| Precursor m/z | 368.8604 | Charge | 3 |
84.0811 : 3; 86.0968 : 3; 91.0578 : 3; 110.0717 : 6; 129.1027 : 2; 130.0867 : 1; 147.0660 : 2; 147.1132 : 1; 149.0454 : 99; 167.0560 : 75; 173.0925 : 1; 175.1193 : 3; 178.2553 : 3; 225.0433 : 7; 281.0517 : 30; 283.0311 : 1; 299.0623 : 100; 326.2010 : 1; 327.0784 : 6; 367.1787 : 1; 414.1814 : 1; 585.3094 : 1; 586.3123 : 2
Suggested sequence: NHRPGNGAGPK - possible, 60%; none of these - possible, 40%
Measured neutral mass: 1103.559 Da
Ions assigned: 147.11: y_1 +K, 367.18: b_7^2+, 129.10: y_1-H2O, 130.09: y_1-NH3, 84.08: immonium K-NH3, 110.07: immonium H

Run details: The specimen is from Homo sapiens. Recorded for this sample: material: cell lysate affinity pull-down; extract: anti-HA pull-down. The proteins were cleaved with trypsin. Instrument used: Orbitrap Fusion Lumos. Fragmentation used: HCD.